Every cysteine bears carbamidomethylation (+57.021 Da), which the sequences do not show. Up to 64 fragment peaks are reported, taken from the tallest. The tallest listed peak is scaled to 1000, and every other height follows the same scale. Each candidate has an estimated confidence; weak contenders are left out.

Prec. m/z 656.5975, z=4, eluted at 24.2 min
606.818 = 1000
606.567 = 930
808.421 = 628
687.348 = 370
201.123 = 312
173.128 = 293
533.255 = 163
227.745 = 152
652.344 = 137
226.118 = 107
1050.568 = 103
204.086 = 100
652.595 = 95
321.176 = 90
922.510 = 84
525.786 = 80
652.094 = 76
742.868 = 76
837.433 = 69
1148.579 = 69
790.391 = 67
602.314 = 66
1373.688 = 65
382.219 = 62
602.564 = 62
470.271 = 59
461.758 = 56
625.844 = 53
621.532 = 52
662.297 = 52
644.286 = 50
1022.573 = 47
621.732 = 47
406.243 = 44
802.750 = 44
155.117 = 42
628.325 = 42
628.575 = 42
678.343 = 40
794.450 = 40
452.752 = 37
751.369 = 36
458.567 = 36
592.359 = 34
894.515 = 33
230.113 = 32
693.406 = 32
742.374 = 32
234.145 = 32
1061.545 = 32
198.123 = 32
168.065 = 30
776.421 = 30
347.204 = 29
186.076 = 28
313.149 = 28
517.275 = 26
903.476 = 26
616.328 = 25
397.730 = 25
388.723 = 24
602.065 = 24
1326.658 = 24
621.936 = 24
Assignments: y2 +SK = 234.145, y3 +S = 321.176, y5 +PD = 533.255, y6 +E = 662.297, y7 +K = 790.391, y8 +L = 903.476, y10 +GT = 1061.545, y11 +S = 1148.579, y13 +PQ = 1373.688, y13²⁺ = 687.348, y13³⁺ = 458.567, y14²⁺ +Q = 751.369, y22³⁺ = 808.421, y22⁴⁺ = 606.567, y23³⁺ +S = 837.433, y23⁴⁺ = 628.325, b2 +LS = 201.123, b11²⁺ = 625.844, y6-H2O = 644.286, y13-H2O²⁺ = 678.343, y14-H2O²⁺ = 742.374, y14-NH3²⁺ = 742.868, a2 = 173.128, prec-H2O⁴⁺ = 652.094, prec-NH3⁴⁺ = 652.344, internal PQ-CO = 198.123, internal PQ = 226.118, internal TQ = 230.113, internal SPQ = 313.149, internal PQR = 382.219, internal PQRPL = 592.359, internal PQRPLT = 693.406, y22⁴⁺ isotope = 606.818, y23⁴⁺ isotope = 628.575, prec-NH3⁴⁺ isotope = 652.595
Suggested sequence: LSPQRPLTTQQPQSGTLKEPDSSK, probability 99%
Mods: none; Intensity explained: 78%; Bond coverage: 12 of 23; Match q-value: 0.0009; Precursor neutral mass: 2622.361 Da

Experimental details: Peptides were produced with trypsin as the protease. Fragmentation mode: HCD.